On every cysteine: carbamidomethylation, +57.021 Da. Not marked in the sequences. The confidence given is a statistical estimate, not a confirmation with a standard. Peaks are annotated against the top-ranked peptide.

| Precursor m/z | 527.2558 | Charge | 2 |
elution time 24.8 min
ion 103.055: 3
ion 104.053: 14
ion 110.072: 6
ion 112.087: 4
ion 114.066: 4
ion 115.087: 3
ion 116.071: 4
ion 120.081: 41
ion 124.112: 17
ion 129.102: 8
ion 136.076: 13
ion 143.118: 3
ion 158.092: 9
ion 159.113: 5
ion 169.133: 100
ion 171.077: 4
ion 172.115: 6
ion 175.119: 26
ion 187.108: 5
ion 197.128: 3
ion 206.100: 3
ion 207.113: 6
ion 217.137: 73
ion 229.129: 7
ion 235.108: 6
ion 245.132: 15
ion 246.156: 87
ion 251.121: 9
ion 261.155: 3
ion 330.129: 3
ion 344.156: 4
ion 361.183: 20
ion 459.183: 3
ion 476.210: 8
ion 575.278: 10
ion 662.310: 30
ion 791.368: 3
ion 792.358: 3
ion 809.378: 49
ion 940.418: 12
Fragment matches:
175.119 y_1
246.156 y_2
361.183 y_3
476.210 y_4
575.278 y_5
662.310 y_6
809.378 y_7
940.418 y_8
245.132 b_2
158.092 y_1-NH3
229.129 y_2-NH3
344.156 y_3-NH3
459.183 y_4-NH3
791.368 y_7-H2O
792.358 y_7-NH3
217.137 a_2
159.113 SV-CO internal
187.108 SV internal
207.113 FS-CO internal
235.108 FS internal
330.129 VDD internal
104.053 imm. M
112.087 imm. R-NH3
120.081 imm. F
Putative peptide: IMFSVDDAR
Probability correct: 99%
PTMs: none
Precursor error: +0.9 ppm
Bonds covered: 8 of 8
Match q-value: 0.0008

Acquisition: The digesting enzyme was trypsin. Which instrument? Q Exactive.